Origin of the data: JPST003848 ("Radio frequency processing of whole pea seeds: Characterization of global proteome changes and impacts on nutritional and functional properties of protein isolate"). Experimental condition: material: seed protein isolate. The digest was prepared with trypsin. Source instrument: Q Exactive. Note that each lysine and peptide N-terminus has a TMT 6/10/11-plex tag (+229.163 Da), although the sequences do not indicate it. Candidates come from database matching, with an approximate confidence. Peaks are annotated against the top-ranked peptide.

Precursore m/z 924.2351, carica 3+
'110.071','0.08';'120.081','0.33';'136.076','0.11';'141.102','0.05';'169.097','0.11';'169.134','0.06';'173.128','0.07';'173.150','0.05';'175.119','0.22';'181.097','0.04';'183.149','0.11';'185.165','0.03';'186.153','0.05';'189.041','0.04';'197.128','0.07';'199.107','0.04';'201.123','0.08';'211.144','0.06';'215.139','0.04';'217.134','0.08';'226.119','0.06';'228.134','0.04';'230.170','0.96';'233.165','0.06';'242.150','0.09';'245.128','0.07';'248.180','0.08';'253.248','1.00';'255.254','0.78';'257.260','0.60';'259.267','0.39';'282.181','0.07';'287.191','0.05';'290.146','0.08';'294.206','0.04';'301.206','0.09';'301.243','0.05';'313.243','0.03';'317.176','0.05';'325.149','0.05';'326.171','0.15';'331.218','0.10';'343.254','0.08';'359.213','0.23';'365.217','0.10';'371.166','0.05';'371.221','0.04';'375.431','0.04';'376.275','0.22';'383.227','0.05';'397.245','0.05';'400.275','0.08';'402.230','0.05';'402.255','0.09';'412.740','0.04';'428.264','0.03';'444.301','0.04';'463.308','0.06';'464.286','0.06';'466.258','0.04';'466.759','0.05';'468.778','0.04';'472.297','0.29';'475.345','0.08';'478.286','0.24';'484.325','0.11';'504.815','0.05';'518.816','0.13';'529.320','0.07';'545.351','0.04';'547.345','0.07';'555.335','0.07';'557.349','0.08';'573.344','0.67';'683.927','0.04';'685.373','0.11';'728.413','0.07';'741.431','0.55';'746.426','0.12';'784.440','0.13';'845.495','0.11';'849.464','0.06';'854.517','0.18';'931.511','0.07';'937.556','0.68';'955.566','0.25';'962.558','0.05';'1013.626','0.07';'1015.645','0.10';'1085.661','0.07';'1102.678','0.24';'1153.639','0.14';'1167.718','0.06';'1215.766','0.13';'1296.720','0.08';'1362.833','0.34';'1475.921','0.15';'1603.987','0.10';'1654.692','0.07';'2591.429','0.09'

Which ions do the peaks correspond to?
175.119: y1 +R
484.325: y4 +PVL
1015.645: y7 +SSK
1102.678: y8 +S
1215.766: y9 +L
1362.833: y10 +F
1475.921: y11 +L
1603.987: y12 +Q
359.213: b1 +E
472.297: b2 +L
573.344: b3 +T
741.431: b5 +PA
854.517: b6 +I
955.566: b7 +T
1167.718: b9 +VL
1085.661: y8-17
555.335: b3-18
937.556: b7-18
331.218: a1
444.301: a2
545.351: a3
282.181: int PAI
383.227: int LTPA
120.081: immonium F
230.170: tag ion

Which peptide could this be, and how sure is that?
{"ELTPAITVLQLFLSSSKPVLR": 0.99}

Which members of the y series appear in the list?
y1, y4, y7, y8, y9, y10, y11 and y12.